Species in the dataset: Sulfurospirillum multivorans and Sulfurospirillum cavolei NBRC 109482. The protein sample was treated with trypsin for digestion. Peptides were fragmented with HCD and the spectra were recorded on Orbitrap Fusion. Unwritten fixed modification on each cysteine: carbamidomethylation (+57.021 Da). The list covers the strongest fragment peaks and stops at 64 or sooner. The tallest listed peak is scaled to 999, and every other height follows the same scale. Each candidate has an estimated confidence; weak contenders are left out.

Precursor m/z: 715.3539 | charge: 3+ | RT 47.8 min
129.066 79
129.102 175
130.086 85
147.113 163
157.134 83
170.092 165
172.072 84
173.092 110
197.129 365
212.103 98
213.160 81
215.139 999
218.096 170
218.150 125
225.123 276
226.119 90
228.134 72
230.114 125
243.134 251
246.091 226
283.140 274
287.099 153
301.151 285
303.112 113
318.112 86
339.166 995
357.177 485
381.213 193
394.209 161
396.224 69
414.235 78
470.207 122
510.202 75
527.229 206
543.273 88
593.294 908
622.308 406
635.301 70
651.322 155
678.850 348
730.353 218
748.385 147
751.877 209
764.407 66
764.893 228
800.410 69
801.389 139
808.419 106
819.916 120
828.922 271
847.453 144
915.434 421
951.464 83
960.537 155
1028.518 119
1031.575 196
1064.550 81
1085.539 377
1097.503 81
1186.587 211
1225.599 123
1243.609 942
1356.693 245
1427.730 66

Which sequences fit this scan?
1) EINMGATAIGTGINAHPDYAK | 0.99

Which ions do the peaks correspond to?
129.066 is int(GA), 129.102 is y(1)-H2O, 130.086 is y(1)-NH3, 147.113 is y(1), 173.092 is int(AT), 212.103 is int(GAT-H2O), 215.139 is a(2), 218.096 is int(NM-CO), 218.150 is y(2), 225.123 is b(2)-H2O, 228.134 is int(IN), 230.114 is int(GAT), 243.134 is b(2), 246.091 is int(NM), 301.151 is int(GATA), 303.112 is int(NMG), 339.166 is b(3)-H2O, 357.177 is b(3), 381.213 is y(3), 470.207 is b(4)-H2O, 527.229 is b(5)-H2O, 543.273 is y(10)++, 593.294 is y(5), 622.308 is y(12)++, 678.850 is y(13)++, 730.353 is y(6), 764.893 is y(15)++, 800.410 is y(16)++, 801.389 is y(7), 819.916 is y(17)-H2O++, 828.922 is y(17)++, 915.434 is y(8), 951.464 is y(19)++, 1028.518 is y(9), 1085.539 is y(10), 1186.587 is y(11), 1225.599 is y(12)-H2O, 1243.609 is y(12), 1356.693 is y(13), 1427.730 is y(14)

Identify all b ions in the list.
b2 and b3.